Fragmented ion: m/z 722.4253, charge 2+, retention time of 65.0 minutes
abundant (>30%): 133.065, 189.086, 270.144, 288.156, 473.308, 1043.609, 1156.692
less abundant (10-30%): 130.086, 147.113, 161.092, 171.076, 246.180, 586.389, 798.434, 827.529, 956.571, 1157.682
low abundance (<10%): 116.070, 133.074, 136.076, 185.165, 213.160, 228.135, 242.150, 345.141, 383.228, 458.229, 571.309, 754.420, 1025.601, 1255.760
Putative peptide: TSVLSEQLLNIVK, probability 99%
Monoisotopic mass: 1442.8344 Da
Matched intensity: 83%
Cleavages seen: 9 of 12
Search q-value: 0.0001
From protein: Putative transcriptional regulatory protein YJL206C (YJL206C, P39529)
Neutral mass: 1442.836 Da
Ion assignments: 130.086 y1-NH3; 147.113 y1; 161.092 a2; 171.076 b2-H2O; 185.165 int. VL-CO; 189.086 b2; 213.160 int. VL; 228.135 int. LN; 242.150 int. QL; 246.180 y2; 270.144 b3-H2O; 288.156 b3; 345.141 int. SEQ; 383.228 b4-H2O; 473.308 y4; 586.389 y5; 827.529 y7; 956.571 y8; 1025.601 y9-H2O; 1043.609 y9; 1156.692 y10; 1255.760 y11

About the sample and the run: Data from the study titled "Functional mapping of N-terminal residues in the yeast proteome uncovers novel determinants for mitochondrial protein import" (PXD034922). The sample originates from Saccharomyces cerevisiae. Sample details: strain: BY4741; material: cells; genotype: NAT3-protein A tagged; treatment: bait Nat3p (NatB); extract: IgG affinity purification of translating ribosomes (sel-TRAP). Protease used: trypsin. Instrument: Q Exactive (fragmentation by HCD).